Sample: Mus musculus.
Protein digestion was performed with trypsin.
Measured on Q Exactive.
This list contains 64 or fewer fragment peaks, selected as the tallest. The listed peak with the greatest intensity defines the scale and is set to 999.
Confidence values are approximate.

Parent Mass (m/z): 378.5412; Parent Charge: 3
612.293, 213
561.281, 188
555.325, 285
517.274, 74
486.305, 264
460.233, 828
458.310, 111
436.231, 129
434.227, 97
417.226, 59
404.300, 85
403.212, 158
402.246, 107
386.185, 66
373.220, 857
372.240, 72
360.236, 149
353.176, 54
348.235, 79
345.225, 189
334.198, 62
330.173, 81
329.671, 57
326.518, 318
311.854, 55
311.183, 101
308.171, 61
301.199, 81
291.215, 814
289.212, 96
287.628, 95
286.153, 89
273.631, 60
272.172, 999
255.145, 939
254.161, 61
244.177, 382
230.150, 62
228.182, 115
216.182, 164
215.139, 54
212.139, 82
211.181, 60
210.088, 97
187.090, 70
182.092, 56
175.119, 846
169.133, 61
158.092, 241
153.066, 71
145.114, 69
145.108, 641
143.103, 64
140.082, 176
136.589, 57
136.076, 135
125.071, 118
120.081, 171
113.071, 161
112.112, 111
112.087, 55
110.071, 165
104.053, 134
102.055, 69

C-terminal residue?
Arginine (R)

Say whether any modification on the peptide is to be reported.
Yes. Modification(s): an iTRAQ 4-plex tag on the N-terminus.

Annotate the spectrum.
175.119 [y1 +R], 272.172 [y2 +P], 136.589 [y2²⁺], 403.212 [y3 +M], 460.233 [y4 +G], 561.281 [y5 +T], 244.177 [b1 +[+144.1021]-V], 373.220 [b2 +E], 486.305 [b3 +L], 158.092 [y1-NH3], 254.161 [y2-H2O], 255.145 [y2-NH3], 386.185 [y3-NH3], 555.325 [b4-H2O], 216.182 [a1], 345.225 [a2], 458.310 [a3], 102.055 [immonium E], 104.053 [immonium M], 112.087 [immonium R-NH3], 145.108 [intact tag]

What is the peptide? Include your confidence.
[+144.1021]-VELSTGMPR, probability 99%